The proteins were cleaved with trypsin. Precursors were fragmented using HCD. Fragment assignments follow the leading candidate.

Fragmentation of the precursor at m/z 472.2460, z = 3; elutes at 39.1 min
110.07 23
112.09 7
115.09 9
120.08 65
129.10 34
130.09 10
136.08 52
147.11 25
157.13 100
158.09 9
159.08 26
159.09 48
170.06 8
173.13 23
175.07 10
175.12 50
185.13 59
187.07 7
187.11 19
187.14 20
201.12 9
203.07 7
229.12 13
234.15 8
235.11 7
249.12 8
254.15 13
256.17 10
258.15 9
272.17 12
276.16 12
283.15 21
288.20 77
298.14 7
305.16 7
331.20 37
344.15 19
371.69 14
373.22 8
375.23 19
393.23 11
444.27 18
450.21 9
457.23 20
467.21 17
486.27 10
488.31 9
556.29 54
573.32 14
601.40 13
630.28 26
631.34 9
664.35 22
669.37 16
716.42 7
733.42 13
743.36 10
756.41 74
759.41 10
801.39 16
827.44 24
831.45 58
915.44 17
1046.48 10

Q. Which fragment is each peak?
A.
- a2, 157.13
- y2, 288.20
- Imm-F, 120.08
- b2, 185.13
- y1, 175.12
- Imm-H, 110.07
- y5, 664.35
- y7, 915.44
- b3, 256.17
- y8, 1046.48
- y1-17, 158.09
- Imm-R-17, 112.09

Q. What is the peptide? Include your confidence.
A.
#1 LAALMNHNFDLR, almost certain

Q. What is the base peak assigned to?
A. Peak m/z 157.13 -> a2: the first 2 residues (LA), charge 1+, minus CO.

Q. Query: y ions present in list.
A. y1, y2, y5, y7 and y8.

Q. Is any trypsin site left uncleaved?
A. There are none.

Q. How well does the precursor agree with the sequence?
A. The calculated m/z equals 472.2468; accordingly, the error equals -1.8 ppm.